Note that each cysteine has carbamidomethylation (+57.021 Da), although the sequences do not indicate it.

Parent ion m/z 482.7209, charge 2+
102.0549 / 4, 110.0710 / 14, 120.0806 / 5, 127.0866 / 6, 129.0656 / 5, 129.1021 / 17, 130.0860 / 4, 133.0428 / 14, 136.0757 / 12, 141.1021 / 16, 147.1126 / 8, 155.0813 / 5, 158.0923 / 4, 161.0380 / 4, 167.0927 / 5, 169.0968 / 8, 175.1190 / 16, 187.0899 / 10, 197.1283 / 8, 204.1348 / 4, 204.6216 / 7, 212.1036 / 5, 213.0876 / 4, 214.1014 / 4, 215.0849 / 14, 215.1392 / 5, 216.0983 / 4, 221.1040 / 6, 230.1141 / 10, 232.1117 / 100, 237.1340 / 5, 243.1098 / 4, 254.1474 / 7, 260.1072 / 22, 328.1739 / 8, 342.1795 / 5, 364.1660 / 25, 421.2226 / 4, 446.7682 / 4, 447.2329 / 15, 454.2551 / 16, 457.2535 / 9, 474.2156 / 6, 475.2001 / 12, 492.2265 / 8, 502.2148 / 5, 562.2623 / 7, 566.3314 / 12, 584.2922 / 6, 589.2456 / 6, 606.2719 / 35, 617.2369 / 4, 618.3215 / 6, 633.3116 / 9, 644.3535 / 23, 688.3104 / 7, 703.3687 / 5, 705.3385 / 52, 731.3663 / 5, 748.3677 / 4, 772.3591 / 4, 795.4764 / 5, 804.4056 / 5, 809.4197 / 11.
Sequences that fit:
#1 CVVNQCGK (confidence 99%)
Modifications: only the fixed ones; Mass error: +0.6 ppm; Intensity explained: 49%; Bond coverage: 7 of 7; Observed mass: 963.427 Da; Order not fixed by the main ion series: none
Marked peaks: {"y1-H2O": 129.10, "y1-NH3": 130.09, "a1": 133.04, "y1": 147.11, "y2": 204.13, "a2": 232.11, "int NQ": 243.11, "b2": 260.11, "int VNQ": 342.18, "y3": 364.17, "y4-H2O": 474.22, "y4-NH3": 475.20, "y4": 492.23, "y5-NH3": 589.25, "y5": 606.27, "y6-NH3": 688.31, "y6": 705.34, "y7": 804.41}

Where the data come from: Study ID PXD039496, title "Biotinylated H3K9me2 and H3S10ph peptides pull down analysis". organism=Mus musculus. Experimental condition: strain: EGFP-SSC cell line; material: spermatogonial stem cell lysate; time: 48 h differentiation co-culture; extract: biotin-streptavidin peptide pull-down, on-bead digest. Enzymatic digestion was performed using trypsin. Instrument | Orbitrap Fusion Lumos. Multiply charged fragments may be listed at their singly charged m/z, since the data were charge-deconvoluted.